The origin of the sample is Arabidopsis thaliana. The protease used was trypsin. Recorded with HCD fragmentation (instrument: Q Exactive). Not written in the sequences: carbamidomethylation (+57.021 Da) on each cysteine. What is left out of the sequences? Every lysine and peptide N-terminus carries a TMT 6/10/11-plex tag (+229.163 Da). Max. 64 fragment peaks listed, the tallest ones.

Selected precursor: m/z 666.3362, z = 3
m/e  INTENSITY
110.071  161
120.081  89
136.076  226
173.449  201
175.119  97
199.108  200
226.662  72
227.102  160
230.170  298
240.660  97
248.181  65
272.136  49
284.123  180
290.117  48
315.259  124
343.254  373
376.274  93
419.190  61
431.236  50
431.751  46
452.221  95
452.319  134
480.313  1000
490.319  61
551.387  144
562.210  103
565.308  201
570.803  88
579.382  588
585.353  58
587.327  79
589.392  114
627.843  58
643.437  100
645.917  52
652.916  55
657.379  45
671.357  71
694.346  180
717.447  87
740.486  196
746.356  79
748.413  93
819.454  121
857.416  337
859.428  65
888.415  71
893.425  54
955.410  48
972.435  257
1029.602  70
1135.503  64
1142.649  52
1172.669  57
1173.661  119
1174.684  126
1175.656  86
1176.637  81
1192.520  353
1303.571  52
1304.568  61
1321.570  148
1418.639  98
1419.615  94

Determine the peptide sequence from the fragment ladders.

Neutral mass 1995.987 Da (precursor m/z 666.3362, 3+).

y series from the C-terminal end, starting value H2O + H+ (19.018):
y1 175.119: +156.101 = R
y3 452.221: +277.102 = a mass that would fit N + Y
y4 565.308: +113.087 = L/I
y5 694.346: +129.038 = E
y6 857.416: +163.070 = Y
y7 972.435: +115.019 = D
y8 1135.503: +163.068 = Y
y9 1192.520: +57.017 = G
y10 1321.570: +129.050 = E
y11 1418.639: +97.069 = P
What remains between the final y ion and the whole peptide (MH+)? 578.36 = residues not identified by this step

b series, reading in from the N-terminus, initial value a proton (1.007):
b1 343.254: +342.247 = L/I with the terminal +229.16
b2 480.313: +137.059 = H
b3 579.382: +99.069 = V

These steps get as far as LHVPEGYDYEL<gap 277.102>R, leaving the gaps open. L is written for L/I.

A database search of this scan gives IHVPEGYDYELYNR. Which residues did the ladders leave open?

YN weighs 277.106, for the gap of 277.102.
The whole peptide comes to 1995.989 Da, against 1995.987 measured.

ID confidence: 0.99
Annotated peaks:
Imm-H 110.071
Imm-Y 136.076
y1+ 175.119
int(PE-CO) 199.108
int(PE) 227.102
tag ion 230.170
b2++ 240.660
y2-NH3+ 272.136
int(PEG) 284.123
a1+ 315.259
b1+ 343.254
b6++ 431.751
y3+ 452.221
a2+ 452.319
b2+ 480.313
a3+ 551.387
int(PEGYD) 562.210
y4+ 565.308
b8++ 570.803
b3+ 579.382
y5+ 694.346
y6+ 857.416
y7-NH3+ 955.410
y7+ 972.435
y8+ 1135.503
y9+ 1192.520
y10-H2O+ 1303.571
y10-H2O+ M+1 1304.568
y10+ 1321.570
y11+ 1418.639